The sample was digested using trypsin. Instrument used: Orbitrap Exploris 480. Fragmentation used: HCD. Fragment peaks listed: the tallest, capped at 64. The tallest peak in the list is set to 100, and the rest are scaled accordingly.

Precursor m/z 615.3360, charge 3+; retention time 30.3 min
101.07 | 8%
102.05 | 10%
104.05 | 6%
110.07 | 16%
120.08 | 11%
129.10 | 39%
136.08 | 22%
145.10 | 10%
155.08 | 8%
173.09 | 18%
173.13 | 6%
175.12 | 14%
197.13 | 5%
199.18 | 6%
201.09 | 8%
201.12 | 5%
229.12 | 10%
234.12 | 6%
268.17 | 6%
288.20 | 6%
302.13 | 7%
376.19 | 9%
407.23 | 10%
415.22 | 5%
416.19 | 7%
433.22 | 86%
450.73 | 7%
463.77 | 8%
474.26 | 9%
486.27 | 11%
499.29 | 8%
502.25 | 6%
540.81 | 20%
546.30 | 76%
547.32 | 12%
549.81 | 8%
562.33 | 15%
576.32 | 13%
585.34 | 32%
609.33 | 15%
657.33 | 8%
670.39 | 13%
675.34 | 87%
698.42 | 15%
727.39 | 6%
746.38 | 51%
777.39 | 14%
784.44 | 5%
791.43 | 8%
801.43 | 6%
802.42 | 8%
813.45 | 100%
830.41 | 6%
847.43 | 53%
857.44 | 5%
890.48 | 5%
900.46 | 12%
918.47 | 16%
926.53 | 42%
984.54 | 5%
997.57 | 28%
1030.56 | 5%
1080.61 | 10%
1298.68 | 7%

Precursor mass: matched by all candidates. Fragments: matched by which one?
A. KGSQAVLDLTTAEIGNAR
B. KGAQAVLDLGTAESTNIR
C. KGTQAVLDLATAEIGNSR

Best fit: C
b and y ions matched: 1 for A, 2 for B and 19 for C.

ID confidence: 99%
Peak labels:
mz,ion
175.12,y(1)
376.19,y(3)
433.22,y(4)
546.30,y(5)
675.34,y(6)
746.38,y(7)
847.43,y(8)
918.47,y(9)
486.27,b(5)
585.34,b(6)
698.42,b(7)
813.45,b(8)
407.23,b(8)++
926.53,b(9)
463.77,b(9)++
997.57,b(10)
499.29,b(10)++
549.81,b(11)++
1298.68,b(13)
416.19,y(4)-NH3
657.33,y(6)-H2O
830.41,y(8)-NH3
900.46,y(9)-H2O
450.73,y(9)-H2O++
1080.61,b(11)-H2O
540.81,b(11)-H2O++
576.32,b(12)-H2O++
609.33,parent-H2O+++
145.10,internal AT-CO
155.08,internal AT-H2O
173.09,internal AT
201.09,internal AE
201.12,internal LD-CO
229.12,internal LD
302.13,internal TAE
415.22,internal TAEI
101.07,imm(Q)
102.05,imm(E)